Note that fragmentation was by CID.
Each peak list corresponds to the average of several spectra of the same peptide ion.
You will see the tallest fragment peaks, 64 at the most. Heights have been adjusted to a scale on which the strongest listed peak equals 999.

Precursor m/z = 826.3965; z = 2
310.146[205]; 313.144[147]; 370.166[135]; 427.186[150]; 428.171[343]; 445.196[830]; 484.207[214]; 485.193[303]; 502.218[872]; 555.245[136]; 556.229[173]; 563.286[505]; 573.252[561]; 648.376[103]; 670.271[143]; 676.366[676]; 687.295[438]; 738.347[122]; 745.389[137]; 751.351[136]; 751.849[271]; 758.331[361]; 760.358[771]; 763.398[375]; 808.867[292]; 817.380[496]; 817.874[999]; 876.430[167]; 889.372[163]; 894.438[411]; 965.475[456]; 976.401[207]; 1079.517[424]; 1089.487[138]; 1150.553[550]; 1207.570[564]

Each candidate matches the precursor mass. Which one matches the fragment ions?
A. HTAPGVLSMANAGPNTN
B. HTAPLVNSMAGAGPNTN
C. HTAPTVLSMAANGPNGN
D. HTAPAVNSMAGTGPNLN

The answer is HTAPGVLSMANAGPNTN, option A. The matched b and y ions number 18 for A, 8 for B, 2 for C and 2 for D.

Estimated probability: 0.99
Peak annotations: y4 = 445.196, y5 = 502.218, y6 = 573.252, y7 = 687.295, y8 = 758.331, y9 = 889.372, y10 = 976.401, y11 = 1089.487, b3 = 310.146, b6 = 563.286, b7 = 676.366, b8 = 763.398, b9 = 894.438, b10 = 965.475, b11 = 1079.517, b12 = 1150.553, b13 = 1207.570, b16++ = 760.358, y4-H2O = 427.186, y4-NH3 = 428.171, y5-H2O = 484.207, y5-NH3 = 485.193, y6-H2O = 555.245, y6-NH3 = 556.229, y7-NH3 = 670.271, b8-H2O = 745.389, b9-H2O = 876.430, b16-H2O++ = 751.351, b16-NH3++ = 751.849, a7 = 648.376, precursor-H2O++ = 817.380, precursor-NH3++ = 817.874, int PNT = 313.144, int GPNT = 370.166